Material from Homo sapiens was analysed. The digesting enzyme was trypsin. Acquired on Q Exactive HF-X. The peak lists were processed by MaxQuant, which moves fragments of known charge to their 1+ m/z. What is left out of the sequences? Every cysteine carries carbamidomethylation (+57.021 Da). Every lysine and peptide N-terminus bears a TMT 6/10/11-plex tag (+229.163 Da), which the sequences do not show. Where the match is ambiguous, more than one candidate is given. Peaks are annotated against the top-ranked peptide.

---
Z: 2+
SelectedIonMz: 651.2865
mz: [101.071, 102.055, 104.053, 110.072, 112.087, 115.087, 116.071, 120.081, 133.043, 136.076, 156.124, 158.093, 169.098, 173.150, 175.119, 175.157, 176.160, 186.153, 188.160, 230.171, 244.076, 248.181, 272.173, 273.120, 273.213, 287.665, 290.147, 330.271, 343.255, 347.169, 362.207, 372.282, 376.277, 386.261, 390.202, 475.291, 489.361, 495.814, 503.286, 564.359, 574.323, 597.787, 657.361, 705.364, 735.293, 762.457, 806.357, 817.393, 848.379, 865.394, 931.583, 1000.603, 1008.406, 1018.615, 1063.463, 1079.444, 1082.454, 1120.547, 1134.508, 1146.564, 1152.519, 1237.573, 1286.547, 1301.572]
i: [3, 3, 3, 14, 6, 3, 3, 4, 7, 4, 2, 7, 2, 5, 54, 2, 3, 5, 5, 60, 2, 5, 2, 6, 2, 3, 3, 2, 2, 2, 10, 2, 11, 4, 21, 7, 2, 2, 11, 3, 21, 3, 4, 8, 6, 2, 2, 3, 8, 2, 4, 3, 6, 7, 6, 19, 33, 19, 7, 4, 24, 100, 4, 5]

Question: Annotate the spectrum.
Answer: y1 +R 175.12; y2 +D 290.15; b1 +C 390.20; b2 +I 503.29; b3 +A 574.32; b4 +M 705.36; b5 +C 865.39; y1-NH3 158.09; y2-NH3 273.12; y6-CH4SO 735.29; y7-CH4SO 848.38; b7-CH4SO 1063.46; a1 362.21; a2 475.29; prec 1301.57; Imm-M 104.05; Imm-R-NH3 112.09; Imm-C(cam) 133.04; intact tag 230.17

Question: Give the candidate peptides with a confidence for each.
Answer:
1) CIAMCM(+15.99)DR	98%

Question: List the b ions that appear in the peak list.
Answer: b1, b2, b3, b4 and b5.

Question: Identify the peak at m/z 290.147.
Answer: It is y2 at m/z 290.147: the last 2 residues (DR), charge 1+.

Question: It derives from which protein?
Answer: Mitochondrial import inner membrane translocase subunit Tim13 (TIMM13, Q9Y5L4), residues 65 to 72.

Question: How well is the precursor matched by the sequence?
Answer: Calculated m/z: 651.2872; error: -1.1 ppm.